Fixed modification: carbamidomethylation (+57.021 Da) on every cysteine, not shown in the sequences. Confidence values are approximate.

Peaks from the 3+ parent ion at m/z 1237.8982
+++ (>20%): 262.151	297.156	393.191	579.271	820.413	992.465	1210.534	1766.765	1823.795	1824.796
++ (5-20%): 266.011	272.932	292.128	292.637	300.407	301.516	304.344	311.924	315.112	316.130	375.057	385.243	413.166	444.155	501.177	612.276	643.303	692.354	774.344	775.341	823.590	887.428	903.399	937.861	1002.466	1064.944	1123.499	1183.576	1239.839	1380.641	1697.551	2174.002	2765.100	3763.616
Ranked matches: {"IAGTNAEVMPAQWEYQVGPCEGISMGDQLWMSR": "high"}
PTMs: only the fixed ones
Calculated monoisotopic mass: 3710.6626 Da
Precursor mass error: +2.7 ppm
Measured neutral mass: 3710.673 Da
Stretches of unproven order: I1-M9, P10-Q12, W13-V17, P19-E21, G22-I23, G26-D27, S32-R33
Matched peaks:
1210.534	y_10
1824.796	y_16 13C
992.465	y_8
1823.795	y_16
262.151	y_2
579.271	y_4
820.413	y_6
393.191	y_3
1766.765	y_15
297.156	int(PAQ)
887.428	b_9
1380.641	y_12
1123.499	y_9
292.128	int(YQ)
692.354	y_5
903.399	y_16-18(2+)
1183.576	b_12
775.341	int(PAQWEY)
316.130	int(WE)
444.155	int(GPCE)
612.276	int(PAQWE)
315.112	int(GPC)

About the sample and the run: Proteins were proteolysed with trypsin. Acquisition was done on Q Exactive.